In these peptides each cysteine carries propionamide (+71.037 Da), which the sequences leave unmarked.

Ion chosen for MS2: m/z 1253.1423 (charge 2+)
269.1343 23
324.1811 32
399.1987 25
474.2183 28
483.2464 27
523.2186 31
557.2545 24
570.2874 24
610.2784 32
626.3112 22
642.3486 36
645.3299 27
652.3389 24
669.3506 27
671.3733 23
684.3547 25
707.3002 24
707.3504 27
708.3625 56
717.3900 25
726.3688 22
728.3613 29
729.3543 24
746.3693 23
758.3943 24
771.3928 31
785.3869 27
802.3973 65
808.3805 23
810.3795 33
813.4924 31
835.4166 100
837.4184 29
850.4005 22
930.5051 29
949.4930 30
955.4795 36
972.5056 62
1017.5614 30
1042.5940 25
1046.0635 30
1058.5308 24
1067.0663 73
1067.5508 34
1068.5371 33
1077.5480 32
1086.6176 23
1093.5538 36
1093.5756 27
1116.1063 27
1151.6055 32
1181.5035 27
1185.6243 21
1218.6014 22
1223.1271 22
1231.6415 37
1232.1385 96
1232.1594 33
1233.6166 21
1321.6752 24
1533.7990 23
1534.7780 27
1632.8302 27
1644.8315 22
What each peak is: none
Hits: unassigned
Observed mass: 2504.270 Da

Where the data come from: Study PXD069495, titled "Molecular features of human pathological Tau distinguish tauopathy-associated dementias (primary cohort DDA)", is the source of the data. Sampled organism(s): Homo sapiens. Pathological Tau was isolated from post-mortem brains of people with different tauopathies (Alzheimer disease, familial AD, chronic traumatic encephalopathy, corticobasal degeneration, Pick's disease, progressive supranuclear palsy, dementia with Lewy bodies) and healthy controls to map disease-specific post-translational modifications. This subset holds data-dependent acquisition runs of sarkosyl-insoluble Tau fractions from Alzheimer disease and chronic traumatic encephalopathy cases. Recorded for this sample: material: cerebral cortex; clinical group: chronic traumatic encephalopathy; extract: sarkosyl-insoluble fraction. Digested with trypsin. Spectrometer: timsTOF Pro.